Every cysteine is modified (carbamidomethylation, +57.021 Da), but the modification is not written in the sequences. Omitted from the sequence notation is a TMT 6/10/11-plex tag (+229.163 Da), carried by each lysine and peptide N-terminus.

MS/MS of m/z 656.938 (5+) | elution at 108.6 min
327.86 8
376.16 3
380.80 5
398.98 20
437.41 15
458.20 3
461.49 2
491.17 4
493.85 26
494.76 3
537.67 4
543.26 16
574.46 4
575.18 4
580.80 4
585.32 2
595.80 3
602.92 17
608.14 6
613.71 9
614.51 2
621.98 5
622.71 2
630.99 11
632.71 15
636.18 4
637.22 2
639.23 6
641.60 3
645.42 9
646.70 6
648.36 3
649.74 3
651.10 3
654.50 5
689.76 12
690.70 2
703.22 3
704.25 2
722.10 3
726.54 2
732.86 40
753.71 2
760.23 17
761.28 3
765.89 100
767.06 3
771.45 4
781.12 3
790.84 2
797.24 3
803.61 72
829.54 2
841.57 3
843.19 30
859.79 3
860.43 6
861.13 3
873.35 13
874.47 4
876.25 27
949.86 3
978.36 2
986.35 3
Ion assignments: 376.16 = y1 +K, 398.98 = y5^2, 613.71 = y14^3, 689.76 = y16^3 +DL, 732.86 = y17^3 +E, 765.89 = y18^3 +V, 803.61 = y19^3 +I, 703.22 = b4, 760.23 = b5 +G, 873.35 = b6 +L, 437.41 = b6^2, 493.85 = b7^2 +I, 543.26 = b8^2 +V, 761.28 = b5 isotope, 874.47 = b6 isotope
Best candidate: TDEQGLIVEDLVEEVGREEDPHEGK 99%
Formula: C134[13C]8H228N34[15N]2O52 | Calculated monoisotopic mass: 3279.6512 Da | Intensity explained: 58% | Bonds covered: 9 of 24 | From protein: Ras GTPase-activating protein 1 (Rasa1, E9PYG6) | Organism: Mus musculus

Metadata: Sampled organism(s): Mus musculus. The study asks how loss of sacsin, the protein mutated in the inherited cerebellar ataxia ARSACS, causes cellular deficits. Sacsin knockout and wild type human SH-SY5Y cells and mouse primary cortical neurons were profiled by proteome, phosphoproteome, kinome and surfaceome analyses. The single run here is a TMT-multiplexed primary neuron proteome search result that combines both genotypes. The digesting enzyme was trypsin. Ions fragmented via CID. Fragment masses are of low resolution, good to about 0.5 m/z.